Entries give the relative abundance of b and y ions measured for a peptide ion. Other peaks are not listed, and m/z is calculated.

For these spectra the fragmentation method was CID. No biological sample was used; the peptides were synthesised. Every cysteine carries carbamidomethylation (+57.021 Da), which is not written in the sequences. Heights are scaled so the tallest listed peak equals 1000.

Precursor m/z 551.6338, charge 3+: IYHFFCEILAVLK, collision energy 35
<pre>
180.136(1) y3²⁺
215.655(2) y4²⁺
260.197(44) y2
272.197(39) y5²⁺
277.155(8) b2
281.145(1) b4²⁺
359.265(62) y3
393.260(7) y7²⁺
414.214(36) b3
430.302(310) y4
434.694(183) b6²⁺
473.276(141) y8²⁺
499.215(648) b7²⁺
543.386(1000) y5
546.810(5) y9²⁺
555.758(29) b8²⁺
561.282(31) b4
612.299(175) b9²⁺
620.344(20) y10²⁺
647.818(57) b10²⁺
656.471(655) y6
688.873(65) y11²⁺
697.352(84) b11²⁺
708.350(111) b5
753.894(19) b12²⁺
770.405(69) y12²⁺
785.513(349) y7
868.381(59) b6
945.544(36) y8
997.424(230) b7
1092.612(3) y9
1110.508(60) b8
1223.592(2) b9
1239.681(3) y10
1393.697(3) b11
</pre>

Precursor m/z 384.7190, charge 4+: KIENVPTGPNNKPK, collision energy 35
<pre>
147.113(2) y1
186.118(3) b3²⁺
242.186(1) b2
243.140(8) b4²⁺
244.166(4) y2
252.145(1) y7³⁺
285.828(1) y8³⁺
292.674(117) b5²⁺
300.677(1) y5²⁺
318.179(381) y9³⁺
341.200(9) b6²⁺
349.203(7) y6²⁺
351.201(7) y10³⁺
371.229(8) b3
372.261(15) y3
377.714(9) y7²⁺
389.216(1) y11³⁺
391.724(2) b7²⁺
420.235(4) b8²⁺
428.238(37) y8²⁺
432.230(1) y12³⁺
463.921(23) b13³⁺
468.761(331) b9²⁺
469.925(7) y13³⁺
476.764(1000) y9²⁺
485.272(314) b4
486.303(79) y4
525.783(3) b10²⁺
526.298(2) y10²⁺
582.804(1) b11²⁺
583.320(1) y11²⁺
584.340(145) b5
647.841(1) y12²⁺
681.393(1) b6
695.378(1) b13²⁺
697.399(1) y6
754.421(1) y7
782.441(1) b7
</pre>

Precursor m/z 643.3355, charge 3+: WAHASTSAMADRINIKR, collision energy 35
<pre>
198.095(1) b3²⁺
258.124(13) b2
277.130(1) b5²⁺
303.214(3) y2
322.216(3) y5²⁺
371.169(2) b7²⁺
395.183(104) b3
400.267(102) y6²⁺
416.298(9) y3
466.220(45) b4
472.208(3) b9²⁺
493.299(7) y8²⁺
507.727(6) b10²⁺
530.341(9) y4
553.252(25) b5
565.240(5) b11²⁺
594.338(29) y10²⁺
637.854(11) y11²⁺
643.291(1) b12²⁺
643.425(1) y5
654.299(5) b6
688.377(126) y12²⁺
699.833(8) b13²⁺
731.893(693) y13²⁺
741.331(10) b7
756.854(11) b14²⁺
767.412(1000) y14²⁺
799.526(26) y6
812.369(9) b8
813.396(32) b15²⁺
835.941(424) y15²⁺
871.460(98) y16²⁺
877.444(110) b16²⁺
914.553(1) y7
943.409(6) b9
985.590(2) y8
1014.446(8) b10
1116.631(1) y9
1129.473(14) b11
1187.668(2) y10
1274.700(1) y11
1285.574(1) b12
1375.747(1) y12
1398.658(1) b13
1462.779(1) y13
1512.701(1) b14
1625.785(1) b15
</pre>

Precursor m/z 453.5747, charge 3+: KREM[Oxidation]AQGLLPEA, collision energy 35
<pre>
143.105(1) b2²⁺
219.098(5) y2
281.144(1) b4²⁺
285.203(1) b2
316.150(111) y3
409.203(8) b7²⁺
429.234(7) y4
465.745(11) b8²⁺
522.287(433) b9²⁺
542.318(2) y5
561.281(1) b4
570.813(59) b10²⁺
599.340(1) y6
615.811(1) y11²⁺
632.318(1) b5
635.335(1000) b11²⁺
727.398(1) y7
760.377(1) b6
798.436(1) y8
817.398(1) b7
930.483(1) b8
1043.567(1) b9
</pre>

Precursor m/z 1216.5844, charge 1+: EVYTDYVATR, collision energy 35
<pre>
347.204(9) y3
392.182(11) b3
446.272(22) y4
493.229(3) b4
608.256(27) b5
609.336(1000) y5
724.362(33) y6
771.320(53) b6
825.410(33) y7
870.388(30) b7
941.425(13) b8
988.473(37) y8
1042.473(3) b9
1087.542(251) y9
</pre>

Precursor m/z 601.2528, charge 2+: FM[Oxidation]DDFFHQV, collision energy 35
<pre>
246.145(34) y2
295.111(138) b2
339.174(2) y5²⁺
383.204(1000) y3
410.138(81) b3
454.201(6) y7²⁺
478.684(34) b7²⁺
525.165(120) b4
527.719(96) y8²⁺
530.272(156) y4
542.713(328) b8²⁺
672.233(59) b5
677.341(140) y5
792.367(113) y6
819.302(63) b6
907.394(610) y7
956.361(97) b7
1054.430(33) y8
1084.419(6) b8
</pre>

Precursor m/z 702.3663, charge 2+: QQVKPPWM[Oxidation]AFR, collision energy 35
<pre>
257.124(54) b2
291.174(12) b5²⁺
322.187(13) y2
356.193(77) b3
393.224(25) y3
412.200(12) y6²⁺
460.726(79) y7²⁺
484.288(37) b4
506.258(14) b8²⁺
524.773(34) y8²⁺
540.260(34) y4
541.776(30) b9²⁺
574.308(110) y9²⁺
581.341(54) b5
615.310(63) b10²⁺
638.337(134) y10²⁺
678.393(73) b6
726.339(22) y5
823.392(44) y6
864.473(33) b7
920.445(1000) y7
1011.508(12) b8
1048.540(96) y8
1082.545(5) b9
1147.608(79) y9
1229.614(34) b10
1275.667(23) y10
</pre>

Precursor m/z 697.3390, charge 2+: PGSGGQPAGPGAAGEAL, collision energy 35
<pre>
203.139(19) y2
242.114(11) b3
299.135(4) b4
332.182(7) y3
356.156(17) b5
389.203(39) y4
460.240(71) y5
484.215(828) b6
531.277(45) y6
581.268(19) b7
588.299(8) y7
652.305(465) b8
685.352(115) y8
709.326(163) b9
742.373(439) y9
806.379(6) b10
813.410(14) y10
863.401(20) b11
910.463(1000) y11
934.438(192) b12
1005.475(184) b13
1038.521(22) y12
1062.496(25) b14
1095.543(11) y13
1152.564(12) y14
1191.539(174) b15
1239.596(1) y15
1262.576(21) b16
1296.618(1) y16
</pre>

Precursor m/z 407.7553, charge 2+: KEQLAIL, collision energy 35
<pre>
132.102(403) y1
245.186(190) y2
250.147(7) b4²⁺
285.666(30) b5²⁺
316.223(14) y3
342.208(361) b6²⁺
386.203(305) b3
429.307(15) y4
499.287(11) b4
557.366(22) y5
570.325(322) b5
683.409(1000) b6
686.408(84) y6
</pre>

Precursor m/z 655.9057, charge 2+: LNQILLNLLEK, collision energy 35
<pre>
228.134(88) b2
276.155(103) y2
356.193(303) b3
389.239(111) y3
421.771(13) y7²⁺
469.277(272) b4
478.313(2) y8²⁺
502.324(131) y4
542.342(157) y9²⁺
582.361(236) b5
599.364(102) y10²⁺
616.366(533) y5
695.445(152) b6
729.451(639) y6
809.488(43) b7
842.535(1000) y7
922.572(54) b8
955.619(433) y8
1035.656(101) b9
1083.677(229) y9
1164.699(76) b10
1197.720(14) y10
</pre>

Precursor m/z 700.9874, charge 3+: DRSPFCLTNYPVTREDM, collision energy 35
<pre>
228.614(7) b4²⁺
265.085(23) y2
272.135(8) b2
302.148(5) b5²⁺
326.142(4) y5²⁺
359.167(9) b3
382.163(20) b6²⁺
394.128(12) y3
424.203(274) y7²⁺
438.705(58) b7²⁺
456.220(8) b4
489.229(87) b8²⁺
505.734(45) y8²⁺
546.251(72) b9²⁺
550.229(78) y4
562.756(58) y9²⁺
603.289(83) b5
613.280(79) y10²⁺
627.782(1000) b10²⁺
651.277(254) y5
669.822(100) y11²⁺
676.309(61) b11²⁺
725.843(112) b12²⁺
750.345(45) y6
763.319(34) b6
776.367(96) b13²⁺
823.371(11) y13²⁺
847.398(626) y7
854.417(145) b14²⁺
876.403(40) b7
915.413(24) y15²⁺
918.939(212) b15²⁺
976.452(433) b16²⁺
977.451(173) b8
993.464(14) y16²⁺
1010.461(55) y8
1091.494(46) b9
1124.504(59) y9
1225.552(12) y10
1254.557(95) b10
1338.636(1) y11
1450.678(3) b12
</pre>

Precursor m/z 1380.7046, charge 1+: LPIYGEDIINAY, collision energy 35
<pre>
480.245(7) y4
487.292(32) b4
544.313(16) b5
593.329(4) y5
673.356(169) b6
708.356(8) y6
788.383(596) b7
837.399(10) y7
894.420(26) y8
901.467(831) b8
1014.551(554) b9
1057.484(128) y9
1128.594(386) b10
1170.568(19) y10
1199.631(1000) b11
1267.620(35) y11
</pre>